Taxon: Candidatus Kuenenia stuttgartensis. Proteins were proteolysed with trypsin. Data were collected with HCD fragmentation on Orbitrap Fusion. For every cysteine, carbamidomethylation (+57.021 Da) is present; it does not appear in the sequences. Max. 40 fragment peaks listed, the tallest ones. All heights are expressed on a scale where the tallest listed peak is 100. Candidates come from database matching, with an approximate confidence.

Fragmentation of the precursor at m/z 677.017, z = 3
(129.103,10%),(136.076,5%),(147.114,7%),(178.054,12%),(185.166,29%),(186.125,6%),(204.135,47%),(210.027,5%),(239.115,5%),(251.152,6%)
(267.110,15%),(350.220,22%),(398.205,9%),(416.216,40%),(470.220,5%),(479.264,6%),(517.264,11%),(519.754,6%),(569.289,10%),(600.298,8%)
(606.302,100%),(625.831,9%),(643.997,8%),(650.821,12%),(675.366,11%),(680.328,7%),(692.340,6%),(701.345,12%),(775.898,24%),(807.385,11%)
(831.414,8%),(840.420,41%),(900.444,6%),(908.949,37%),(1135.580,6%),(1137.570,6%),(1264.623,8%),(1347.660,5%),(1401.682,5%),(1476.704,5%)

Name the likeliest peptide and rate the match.
1. VIHESSNLRDVVYTPDGK	99%

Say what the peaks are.
129.103  y1-H2O
136.076  immonium Y
147.114  y1
185.166  a2
186.125  y2-H2O
204.135  y2
239.115  internal HE-CO
251.152  internal IH
267.110  internal HE
350.220  b3
398.205  y4-H2O
416.216  y4
479.264  b4
517.264  y5
606.302  y16+++
625.831  b11++
643.997  y17+++
675.366  b12++
680.328  y6
775.898  y14++
831.414  y15-H2O++
840.420  y15++
900.444  y16-NH3++
908.949  y16++